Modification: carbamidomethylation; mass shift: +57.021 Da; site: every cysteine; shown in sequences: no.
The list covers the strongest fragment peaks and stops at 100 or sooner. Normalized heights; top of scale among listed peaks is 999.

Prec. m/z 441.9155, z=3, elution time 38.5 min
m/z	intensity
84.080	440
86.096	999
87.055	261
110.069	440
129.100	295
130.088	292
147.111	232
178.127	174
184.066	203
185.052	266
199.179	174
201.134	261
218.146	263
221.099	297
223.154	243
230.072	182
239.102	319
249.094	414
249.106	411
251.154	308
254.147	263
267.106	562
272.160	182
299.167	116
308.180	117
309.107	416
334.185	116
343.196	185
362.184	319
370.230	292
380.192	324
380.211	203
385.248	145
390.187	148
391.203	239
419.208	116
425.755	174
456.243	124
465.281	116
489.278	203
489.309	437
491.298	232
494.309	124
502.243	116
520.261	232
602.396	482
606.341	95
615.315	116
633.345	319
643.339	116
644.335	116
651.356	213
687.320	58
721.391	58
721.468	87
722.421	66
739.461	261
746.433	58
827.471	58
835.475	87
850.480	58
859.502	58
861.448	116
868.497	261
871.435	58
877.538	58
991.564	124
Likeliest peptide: NDLIEHLGTIAK
Confidence: 0.99
Monoisotopic mass: 1322.7194 Da
Share of listed intensity explained: 48%
Protein's organism: Helicobacter pylori
Neutral mass: 1322.725 Da
Ions assigned: imm(K-17) (84.080) | imm(L/I) (86.096) | a1 (87.055) | imm(H) (110.069) | y1-18 (129.100) | y1-17 (130.088) | y1 (147.111) | y2 (218.146) | b2 (230.072) | LGT internal (272.160) | HLG internal (308.180) | GTIA internal (343.196) | IEH-18 internal (362.184) | y7^2 (370.230) | IEH internal (380.192) | LGTI internal (385.248) | y8-18^2 (425.755) | b4 (456.243) | y5 (489.309) | y9^2 (491.298) | y6 (602.396) | y7-18 (721.468) | y7-17 (722.421) | y7 (739.461) | y8-18 (850.480) | y8 (868.497)

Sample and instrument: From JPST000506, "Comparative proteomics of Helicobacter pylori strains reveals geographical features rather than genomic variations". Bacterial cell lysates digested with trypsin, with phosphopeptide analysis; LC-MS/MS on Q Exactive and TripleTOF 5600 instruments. Experimental condition: organism: Helicobacter pylori. The protease used was trypsin.